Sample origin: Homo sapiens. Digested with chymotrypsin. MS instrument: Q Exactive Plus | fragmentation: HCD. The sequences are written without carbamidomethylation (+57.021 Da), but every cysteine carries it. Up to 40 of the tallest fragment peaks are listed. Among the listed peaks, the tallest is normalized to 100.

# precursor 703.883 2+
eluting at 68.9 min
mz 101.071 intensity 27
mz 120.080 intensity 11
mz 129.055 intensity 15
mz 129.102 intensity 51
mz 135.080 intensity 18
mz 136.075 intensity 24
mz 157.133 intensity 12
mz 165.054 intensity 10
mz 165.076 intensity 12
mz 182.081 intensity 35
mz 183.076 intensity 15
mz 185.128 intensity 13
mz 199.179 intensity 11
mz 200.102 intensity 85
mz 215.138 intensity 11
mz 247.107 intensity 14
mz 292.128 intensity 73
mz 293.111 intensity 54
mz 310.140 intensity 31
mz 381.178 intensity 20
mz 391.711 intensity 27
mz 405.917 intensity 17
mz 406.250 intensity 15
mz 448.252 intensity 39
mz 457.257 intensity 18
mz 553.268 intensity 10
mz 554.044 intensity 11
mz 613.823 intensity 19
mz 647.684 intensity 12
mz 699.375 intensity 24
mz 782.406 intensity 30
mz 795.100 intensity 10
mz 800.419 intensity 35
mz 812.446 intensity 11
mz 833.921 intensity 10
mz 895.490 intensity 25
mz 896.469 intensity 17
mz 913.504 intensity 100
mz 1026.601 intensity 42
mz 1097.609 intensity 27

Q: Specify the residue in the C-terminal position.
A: Tyrosine (Y)

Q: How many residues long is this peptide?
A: Peptide length = 13 residues.

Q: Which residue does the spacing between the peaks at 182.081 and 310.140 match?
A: For a gap of 128.059, the match is glutamine (Q), with residue mass 128.059.

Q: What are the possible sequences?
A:
1. KNAGQTVTIIAQY | very high

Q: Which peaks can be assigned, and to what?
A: [(101.071, "Q immonium"), (136.075, "Y immonium"), (157.133, "internal IA-28"), (182.081, "y1"), (185.128, "internal IA"), (200.102, "internal AQ"), (215.138, "internal TI"), (292.128, "y2-18"), (293.111, "y2-17"), (310.140, "y2"), (381.178, "y3"), (391.711, "b8-18(2+)"), (448.252, "b9-18(2+)"), (457.257, "b9(2+)"), (699.375, "b7"), (782.406, "b8-18"), (800.419, "b8"), (895.490, "b9-18"), (896.469, "b9-17"), (913.504, "b9"), (1026.601, "b10")]

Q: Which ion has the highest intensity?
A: m/z 913.504 = b9; the first 9 residues (KNAGQTVTI), charge 1+.

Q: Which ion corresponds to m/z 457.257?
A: The ion b9(2+) gives the peak at m/z 457.257; it corresponds to the first 9 residues (KNAGQTVTI), charge 2+.

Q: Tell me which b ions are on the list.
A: b7, b8, b9 and b10.